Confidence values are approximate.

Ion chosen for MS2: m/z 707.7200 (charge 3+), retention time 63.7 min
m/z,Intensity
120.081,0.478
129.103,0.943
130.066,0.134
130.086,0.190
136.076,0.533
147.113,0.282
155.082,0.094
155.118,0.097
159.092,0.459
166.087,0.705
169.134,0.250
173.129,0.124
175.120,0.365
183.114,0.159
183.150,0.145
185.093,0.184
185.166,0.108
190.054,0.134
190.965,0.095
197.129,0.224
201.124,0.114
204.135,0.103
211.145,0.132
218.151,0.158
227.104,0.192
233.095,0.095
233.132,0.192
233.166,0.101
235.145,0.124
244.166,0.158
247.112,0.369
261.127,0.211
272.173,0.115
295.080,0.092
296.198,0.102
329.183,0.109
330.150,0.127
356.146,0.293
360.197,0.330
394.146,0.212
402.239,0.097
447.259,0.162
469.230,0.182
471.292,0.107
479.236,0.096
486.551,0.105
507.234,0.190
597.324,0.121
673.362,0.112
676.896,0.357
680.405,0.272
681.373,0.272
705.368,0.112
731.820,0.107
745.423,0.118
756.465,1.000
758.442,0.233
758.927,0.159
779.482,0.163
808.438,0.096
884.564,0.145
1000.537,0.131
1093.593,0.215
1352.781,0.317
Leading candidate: VM(ox)M(ox)LVYPEELKPVLTQAK
Probability correct: 99%
PTMs: oxidation on M2 and oxidation on M3; Formula: C96H161N21O28S2; Theoretical neutral mass: 2120.1261 Da; Intensity explained: 47%; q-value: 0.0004
Identified fragments: 129.103 (y1-H2O), 130.086 (y1-NH3), 136.076 (immonium Y), 147.113 (y1), 183.114 (b2-CH4SO), 201.124 (y2-NH3), 218.151 (y2), 247.112 (b2), 329.183 (y3-NH3), 330.150 (b3-CH4SO), 356.146 (int PEE), 360.197 (int M(ox)LV), 394.146 (b3), 447.259 (y4), 469.230 (int PEEL), 479.236 (a4), 507.234 (b4), 597.324 (int PEELK), 676.896 (y12^2), 705.368 (b6-CH4SO), 756.465 (y7), 884.564 (y8), 1352.781 (y12)

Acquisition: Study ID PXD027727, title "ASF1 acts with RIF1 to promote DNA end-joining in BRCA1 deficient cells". Organism(s): Homo sapiens. Conditions of this sample: strain: HEK293T; material: cells; genotype: SFB tag knock-in at endogenous RIF1 N-terminus; treatment: bait: SFB-RIF1; extract: soluble fraction, tandem affinity purification. Proteolysis was carried out with trypsin. Precursors were fragmented using HCD; instrument: Q Exactive HF.